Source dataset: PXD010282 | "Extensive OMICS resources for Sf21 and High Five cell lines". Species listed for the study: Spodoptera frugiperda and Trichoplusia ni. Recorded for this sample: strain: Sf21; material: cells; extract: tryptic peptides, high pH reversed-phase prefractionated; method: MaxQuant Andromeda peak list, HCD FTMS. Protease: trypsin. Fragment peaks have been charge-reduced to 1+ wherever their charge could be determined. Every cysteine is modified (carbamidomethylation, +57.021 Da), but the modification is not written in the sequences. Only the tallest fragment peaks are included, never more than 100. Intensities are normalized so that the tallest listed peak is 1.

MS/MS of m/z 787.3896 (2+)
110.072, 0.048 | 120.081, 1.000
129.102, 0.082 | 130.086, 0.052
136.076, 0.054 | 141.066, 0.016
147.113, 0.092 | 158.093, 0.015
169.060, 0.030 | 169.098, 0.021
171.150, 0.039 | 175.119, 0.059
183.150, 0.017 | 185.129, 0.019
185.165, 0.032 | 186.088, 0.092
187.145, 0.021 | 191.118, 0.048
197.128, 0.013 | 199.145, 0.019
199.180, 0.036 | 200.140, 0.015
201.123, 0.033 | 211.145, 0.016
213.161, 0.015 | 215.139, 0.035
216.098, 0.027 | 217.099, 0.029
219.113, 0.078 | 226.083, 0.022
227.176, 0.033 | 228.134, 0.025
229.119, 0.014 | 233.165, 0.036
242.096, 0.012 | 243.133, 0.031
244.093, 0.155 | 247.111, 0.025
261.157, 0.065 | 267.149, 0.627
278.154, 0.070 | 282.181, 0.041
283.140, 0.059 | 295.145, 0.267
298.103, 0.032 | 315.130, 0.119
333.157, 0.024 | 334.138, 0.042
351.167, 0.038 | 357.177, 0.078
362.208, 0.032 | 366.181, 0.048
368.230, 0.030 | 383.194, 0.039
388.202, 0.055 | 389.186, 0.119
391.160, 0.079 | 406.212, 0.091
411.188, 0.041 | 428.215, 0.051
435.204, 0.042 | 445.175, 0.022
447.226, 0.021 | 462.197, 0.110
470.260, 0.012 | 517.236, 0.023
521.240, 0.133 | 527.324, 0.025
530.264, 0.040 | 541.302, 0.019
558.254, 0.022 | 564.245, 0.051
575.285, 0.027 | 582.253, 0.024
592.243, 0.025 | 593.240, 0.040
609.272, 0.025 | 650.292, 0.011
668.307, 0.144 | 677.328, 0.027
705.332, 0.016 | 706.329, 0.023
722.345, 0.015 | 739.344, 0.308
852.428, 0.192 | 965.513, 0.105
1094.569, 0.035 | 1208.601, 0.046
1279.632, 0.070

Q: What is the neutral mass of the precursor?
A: 1572.765 Da, calculated as (m/z − 1.00728) × 2.

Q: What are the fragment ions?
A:
120.081,imm(F)
129.102,y1-H2O
130.086,y1-NH3
147.113,y1
158.093,AN-CO internal
185.129,IA internal
186.088,AN internal
191.118,FA-CO internal
199.180,LI-CO internal
215.139,EL-CO internal
216.098,NE-CO internal
219.113,FA internal
226.083,NE-H2O internal
227.176,LI internal
243.133,EL internal
244.093,NE internal
267.149,a2
278.154,y2
295.145,b2
315.130,ANE internal
333.157,FAN internal
334.138,AFD internal
357.177,NEL internal
366.181,b3
388.202,y3-H2O
389.186,y3-NH3
391.160,FDQ internal
406.212,y3
428.215,ANEL internal
447.226,IAFD internal
462.197,FANE internal
470.260,NELI internal
521.240,y4
592.243,b5-NH3
609.272,b5
650.292,y5-H2O
668.307,y5
705.332,b6-NH3
722.345,b6
739.344,y6
852.428,y7
965.513,y8
1208.601,y10
1279.632,y11

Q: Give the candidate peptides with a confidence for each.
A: FFANELIAFDQMK
Certainty: confident
Could also be: none in contention

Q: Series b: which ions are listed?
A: b2, b3, b5 and b6.

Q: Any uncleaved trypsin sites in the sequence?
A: No, none.

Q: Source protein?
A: Protein argonaute-2 isoform X1 (LOC118265413, A0A9R0F667, Spodoptera frugiperda), residues 355 to 367; number of other genes with the same peptide: 3.

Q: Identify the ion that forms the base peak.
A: You are looking at imm(F) at m/z 120.081, which corresponds to the immonium ion of phenylalanine.